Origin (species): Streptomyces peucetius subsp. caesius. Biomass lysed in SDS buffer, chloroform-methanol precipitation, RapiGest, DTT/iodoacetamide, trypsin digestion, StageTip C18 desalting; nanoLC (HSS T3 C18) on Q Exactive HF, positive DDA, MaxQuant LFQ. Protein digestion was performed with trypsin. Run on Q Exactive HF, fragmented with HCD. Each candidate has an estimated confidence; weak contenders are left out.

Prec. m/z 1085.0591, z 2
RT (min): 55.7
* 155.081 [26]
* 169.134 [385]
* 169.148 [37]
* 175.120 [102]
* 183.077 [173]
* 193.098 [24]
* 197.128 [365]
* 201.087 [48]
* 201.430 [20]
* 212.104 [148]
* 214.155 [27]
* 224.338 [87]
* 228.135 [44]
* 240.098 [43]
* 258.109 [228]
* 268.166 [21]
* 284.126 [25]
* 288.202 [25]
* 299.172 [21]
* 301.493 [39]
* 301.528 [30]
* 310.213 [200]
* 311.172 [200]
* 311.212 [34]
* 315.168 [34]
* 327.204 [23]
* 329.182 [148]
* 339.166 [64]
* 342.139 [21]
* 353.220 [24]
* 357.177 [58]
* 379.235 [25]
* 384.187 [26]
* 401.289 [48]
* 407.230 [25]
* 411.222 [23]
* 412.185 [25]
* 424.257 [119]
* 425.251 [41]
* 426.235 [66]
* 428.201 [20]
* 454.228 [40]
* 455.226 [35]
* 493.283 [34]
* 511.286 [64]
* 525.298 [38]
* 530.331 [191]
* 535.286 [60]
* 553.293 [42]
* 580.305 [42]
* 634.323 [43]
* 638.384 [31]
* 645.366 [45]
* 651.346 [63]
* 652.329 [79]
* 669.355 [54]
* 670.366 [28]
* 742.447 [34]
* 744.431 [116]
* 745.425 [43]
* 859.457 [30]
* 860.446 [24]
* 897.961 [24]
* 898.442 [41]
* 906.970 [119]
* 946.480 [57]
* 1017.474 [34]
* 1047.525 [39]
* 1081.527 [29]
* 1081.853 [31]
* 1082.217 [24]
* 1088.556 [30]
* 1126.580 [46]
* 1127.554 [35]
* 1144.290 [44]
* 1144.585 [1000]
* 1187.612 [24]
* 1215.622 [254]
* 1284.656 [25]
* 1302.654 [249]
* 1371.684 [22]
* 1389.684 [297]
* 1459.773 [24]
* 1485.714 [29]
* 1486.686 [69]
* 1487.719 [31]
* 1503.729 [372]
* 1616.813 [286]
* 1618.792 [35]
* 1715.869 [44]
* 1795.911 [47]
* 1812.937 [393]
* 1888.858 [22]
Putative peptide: EAGVPVLNSSAPTSDVDELIR, 99%
Modifications: none | Chemical formula: C92H153N25O35 | Precursor mass error: +3.5 ppm | Observed mass: 2168.104 Da | Stretches of unproven order: E1-A2
Marked peaks: 1144.59 y_10, 1812.94 y_17, 169.13 int. VP-CO, 1503.73 y_14, 197.13 int. VP, 1389.68 y_13, 1616.81 y_15, 1215.62 y_11, 1302.65 y_12, 258.11 b_3, 310.21 int. PVL, 530.33 y_4, 183.08 b_2-H2O, 329.18 a_4, 424.26 int. PVLN, 906.97 y_17²⁺, 744.43 y_6, 175.12 y_1, 1486.69 y_14-NH3, 426.24 a_5, 339.17 b_4-H2O, 511.29 int. PVLNS, 535.29 b_6-H2O, 357.18 b_4, 946.48 y_8, 201.09 b_2, 401.29 y_3, 1795.91 y_17-NH3, 1126.58 y_10-H2O, 645.37 y_5, 1715.87 y_16, 228.14 int. LN, 240.10 b_3-H2O, 553.29 b_6, 454.23 b_5, 1047.53 y_9, 1127.55 y_10-NH3, 315.17 int. LNS, 859.46 y_7, 1485.71 y_14-H2O, 1284.66 y_12-H2O, 288.20 y_2, 897.96 y_17-H2O²⁺, 353.22 int. GVPV, 327.20 int. VLN, 1371.68 y_13-H2O